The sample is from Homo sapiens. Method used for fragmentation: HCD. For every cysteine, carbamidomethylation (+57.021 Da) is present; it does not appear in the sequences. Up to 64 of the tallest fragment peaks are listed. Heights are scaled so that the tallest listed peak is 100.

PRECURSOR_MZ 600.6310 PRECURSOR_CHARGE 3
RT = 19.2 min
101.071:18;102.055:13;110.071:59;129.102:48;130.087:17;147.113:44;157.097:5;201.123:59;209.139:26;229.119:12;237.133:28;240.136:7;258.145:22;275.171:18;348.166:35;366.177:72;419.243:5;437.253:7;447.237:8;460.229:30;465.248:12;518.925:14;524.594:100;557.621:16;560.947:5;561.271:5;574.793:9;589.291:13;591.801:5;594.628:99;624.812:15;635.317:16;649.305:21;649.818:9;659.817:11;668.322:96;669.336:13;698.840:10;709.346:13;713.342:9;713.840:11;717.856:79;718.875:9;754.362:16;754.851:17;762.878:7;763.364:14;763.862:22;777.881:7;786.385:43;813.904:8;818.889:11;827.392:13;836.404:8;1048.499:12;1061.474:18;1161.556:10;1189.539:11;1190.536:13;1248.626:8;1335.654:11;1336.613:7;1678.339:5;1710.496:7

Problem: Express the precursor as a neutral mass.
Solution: Taking the proton mass 1.00728 off the m/z and then multiplying by 3 gives 1798.871 Da.

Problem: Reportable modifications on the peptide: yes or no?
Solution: No, there is none to report.

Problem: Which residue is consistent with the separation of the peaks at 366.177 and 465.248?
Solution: Spacing 99.071 -> valine (V), residue mass 99.068.

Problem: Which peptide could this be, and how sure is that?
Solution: EVHVSTVEERTEEQK
P(correct): 99%
Competing matches: none found

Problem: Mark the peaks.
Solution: immonium Q = 101.071, a1 = 102.055, immonium H = 110.071, y1-H2O = 129.102, y1-NH3 = 130.087, y1 = 147.113, a2 = 201.123, int(VH-CO) = 209.139, b2 = 229.119, int(VH) = 237.133, y2-NH3 = 258.145, y2 = 275.171, b3-H2O = 348.166, b3 = 366.177, a4 = 437.253, b4-H2O = 447.237, y7^2+ = 460.229, b4 = 465.248, y13^3+ = 524.594, y14^3+ = 557.621, b10-H2O^2+ = 574.793, precursor-H2O^3+ = 594.628, y10^2+ = 624.812, b6-H2O = 635.317, y11-NH3^2+ = 659.817, y11^2+ = 668.322, b12^2+ = 698.840, y12-NH3^2+ = 709.346, y12^2+ = 717.856, b13-H2O^2+ = 754.362, b13-NH3^2+ = 754.851, b13^2+ = 763.364, b13^2+ isotope = 763.862, y13-NH3^2+ = 777.881, y13^2+ = 786.385, b14-NH3^2+ = 818.889, b14^2+ = 827.392, y8 = 1048.499, y10 = 1248.626, y11 = 1335.654